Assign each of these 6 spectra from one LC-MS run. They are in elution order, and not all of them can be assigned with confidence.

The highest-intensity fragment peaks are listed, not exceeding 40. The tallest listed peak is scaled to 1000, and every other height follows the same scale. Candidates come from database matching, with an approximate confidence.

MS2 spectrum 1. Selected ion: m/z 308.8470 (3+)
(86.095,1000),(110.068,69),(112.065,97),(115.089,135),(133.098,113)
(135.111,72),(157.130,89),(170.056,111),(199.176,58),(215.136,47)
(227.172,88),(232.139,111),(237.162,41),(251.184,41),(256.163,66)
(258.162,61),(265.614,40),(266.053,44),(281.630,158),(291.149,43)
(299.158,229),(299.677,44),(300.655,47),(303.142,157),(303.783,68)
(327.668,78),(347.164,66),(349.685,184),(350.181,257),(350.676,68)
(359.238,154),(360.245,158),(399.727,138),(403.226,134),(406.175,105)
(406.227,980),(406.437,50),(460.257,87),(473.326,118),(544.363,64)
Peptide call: ILTHLDGR
Confidence in the match: almost certain
Protein match: DnaJ-like protein (L484_012593, W9QKT3) | Order not shown by the fragments: G7-R8
Fragment annotation: 86.095 (imm L/I), 227.172 (b2), 232.139 (y2), 299.158 (y5++), 347.164 (y3), 349.685 (y6++), 406.227 (y7++), 460.257 (y4)

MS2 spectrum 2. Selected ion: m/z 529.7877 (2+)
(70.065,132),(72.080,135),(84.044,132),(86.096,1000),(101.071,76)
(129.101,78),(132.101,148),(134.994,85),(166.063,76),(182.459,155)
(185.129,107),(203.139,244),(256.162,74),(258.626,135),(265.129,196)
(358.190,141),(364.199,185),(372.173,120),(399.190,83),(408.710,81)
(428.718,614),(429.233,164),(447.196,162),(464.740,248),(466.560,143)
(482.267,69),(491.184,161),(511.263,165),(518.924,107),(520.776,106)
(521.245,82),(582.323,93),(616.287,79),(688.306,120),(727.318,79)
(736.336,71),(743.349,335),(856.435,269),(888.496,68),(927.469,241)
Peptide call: KGC[Carbamidomethyl]TPAQLAL
Confidence in the match: about even
Fragment annotation: 70.065 (imm P), 84.044 (imm Q-NH3), 86.096 (imm L/I), 101.071 (imm Q), 132.101 (y1), 185.129 (y2-H2O), 203.139 (y2), 372.173 (b7++), 428.718 (b8++), 447.196 (b4), 520.776 (precursor-H2O++), 743.349 (b7), 856.435 (b8), 927.469 (b9)

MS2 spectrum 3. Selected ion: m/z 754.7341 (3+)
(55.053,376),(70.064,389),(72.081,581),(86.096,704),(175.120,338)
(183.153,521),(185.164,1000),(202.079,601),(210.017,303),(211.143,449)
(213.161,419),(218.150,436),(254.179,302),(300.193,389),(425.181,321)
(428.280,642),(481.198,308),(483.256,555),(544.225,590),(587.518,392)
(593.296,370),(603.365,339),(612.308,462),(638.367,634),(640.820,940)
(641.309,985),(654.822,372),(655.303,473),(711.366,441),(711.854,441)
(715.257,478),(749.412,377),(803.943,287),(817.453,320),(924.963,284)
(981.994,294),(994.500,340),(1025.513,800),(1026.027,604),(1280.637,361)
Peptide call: no confident match

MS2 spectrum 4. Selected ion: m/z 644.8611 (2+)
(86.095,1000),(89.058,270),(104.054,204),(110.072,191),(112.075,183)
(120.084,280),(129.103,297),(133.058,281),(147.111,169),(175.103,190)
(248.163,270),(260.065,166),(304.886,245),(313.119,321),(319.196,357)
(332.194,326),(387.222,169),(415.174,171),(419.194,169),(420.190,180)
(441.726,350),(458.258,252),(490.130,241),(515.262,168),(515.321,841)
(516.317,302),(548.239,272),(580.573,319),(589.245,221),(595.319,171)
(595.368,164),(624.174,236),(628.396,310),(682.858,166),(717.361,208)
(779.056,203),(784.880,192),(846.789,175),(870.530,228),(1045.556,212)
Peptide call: [Formyl]-FKDEIIPVATK
Confidence in the match: highly likely
Protein match: acetyl-CoA C-acyltransferase (L484_017921, W9RJR4) | Order not shown by the fragments: F1-D3, P7-V8
Fragment annotation: 86.095 (imm L/I), 129.103 (y1-H2O), 147.111 (y1), 248.163 (y2), 319.196 (y3), 419.194 (b3), 515.321 (y5), 548.239 (b4), 628.396 (y6), 870.530 (y8)

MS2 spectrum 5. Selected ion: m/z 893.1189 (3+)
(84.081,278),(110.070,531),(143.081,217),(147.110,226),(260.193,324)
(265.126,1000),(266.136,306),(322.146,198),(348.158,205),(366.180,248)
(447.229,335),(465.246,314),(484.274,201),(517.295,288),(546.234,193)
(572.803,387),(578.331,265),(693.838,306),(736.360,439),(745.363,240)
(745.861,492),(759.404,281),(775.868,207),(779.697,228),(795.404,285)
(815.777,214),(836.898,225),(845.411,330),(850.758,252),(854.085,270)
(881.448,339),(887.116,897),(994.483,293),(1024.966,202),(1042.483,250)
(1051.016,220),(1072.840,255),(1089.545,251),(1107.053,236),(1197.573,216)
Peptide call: [Formyl]-VHTVLISTQHDETVTNDEIAADLK
Confidence in the match: less likely
Fragment annotation: 84.081 (imm K-NH3), 110.070 (imm H), 143.081 (AA internal), 147.110 (y1), 260.193 (y2), 265.126 (b2), 348.158 (b3-H2O), 366.180 (b3), 447.229 (b4-H2O), 465.246 (b4), 517.295 (y5), 572.803 (b10++), 578.331 (b5), 736.360 (b13-H2O++), 745.363 (b13++), 836.898 (b15-NH3++), 845.411 (b15++), 850.758 (y23+++), 887.116 (precursor-H2O+++), 1089.545 (y10), 1107.053 (y20++)

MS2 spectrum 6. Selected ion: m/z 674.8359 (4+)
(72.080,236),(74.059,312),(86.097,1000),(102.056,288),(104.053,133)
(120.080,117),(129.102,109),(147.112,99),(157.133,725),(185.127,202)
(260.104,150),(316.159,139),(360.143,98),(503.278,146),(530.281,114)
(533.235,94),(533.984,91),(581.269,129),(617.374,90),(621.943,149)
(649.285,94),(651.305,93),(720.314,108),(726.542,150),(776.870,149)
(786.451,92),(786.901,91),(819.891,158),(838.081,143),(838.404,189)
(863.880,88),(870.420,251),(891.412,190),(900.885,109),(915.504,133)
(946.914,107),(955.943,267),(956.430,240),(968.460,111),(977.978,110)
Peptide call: AIMQDLATLTGGEVITEELGLNIEK plus a calcium ion in place of two protons (+37.947 Da), site not determined
Confidence in the match: about even
Fragment annotation: 72.080 (imm V), 74.059 (y1++), 86.097 (imm L/I), 104.053 (imm M), 129.102 (y1-H2O), 147.112 (y1), 157.133 (a2), 185.127 (b2), 260.104 (MQ internal), 503.278 (y4), 819.891 (y15++), 870.420 (y16++), 915.504 (y8), 968.460 (y18-H2O++)

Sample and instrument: Species sampled: Morus alba. Digestion enzyme: trypsin. Instrument: 6550 iFunnel Q-TOF LC/MS; fragmentation: CID.